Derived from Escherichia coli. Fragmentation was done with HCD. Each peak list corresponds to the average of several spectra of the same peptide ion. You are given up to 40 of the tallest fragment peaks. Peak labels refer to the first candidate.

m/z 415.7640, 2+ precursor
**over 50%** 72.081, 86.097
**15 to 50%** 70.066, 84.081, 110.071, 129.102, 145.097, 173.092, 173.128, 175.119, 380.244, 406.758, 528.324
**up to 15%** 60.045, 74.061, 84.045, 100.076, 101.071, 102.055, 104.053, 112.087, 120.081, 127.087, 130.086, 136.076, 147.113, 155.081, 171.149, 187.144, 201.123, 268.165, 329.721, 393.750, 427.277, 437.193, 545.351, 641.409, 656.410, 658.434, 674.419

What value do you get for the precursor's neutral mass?
829.513 Da, where the mass equals 2 times (m/z − 1.00728).

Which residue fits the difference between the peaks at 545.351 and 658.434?
A residue mass of 113.084, that of leucine or isoleucine (L/I), matches the observed gap of 113.083.

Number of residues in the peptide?
Number of residues: 7.

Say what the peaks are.
175.119  y1
545.351  y4
658.434  y5
329.721  y5++
380.244  y6++
173.092  b2
656.410  b6
427.277  y3-NH3
528.324  y4-NH3
641.409  y5-NH3
155.081  b2-H2O
268.165  b3-H2O
145.097  a2
406.758  precursor-H2O++
74.061  imm(T)
86.097  imm(L/I)
112.087  imm(R-NH3)

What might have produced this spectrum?
ATITLRR
Confidence: 99%

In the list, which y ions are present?
y1, y4, y5 and y6.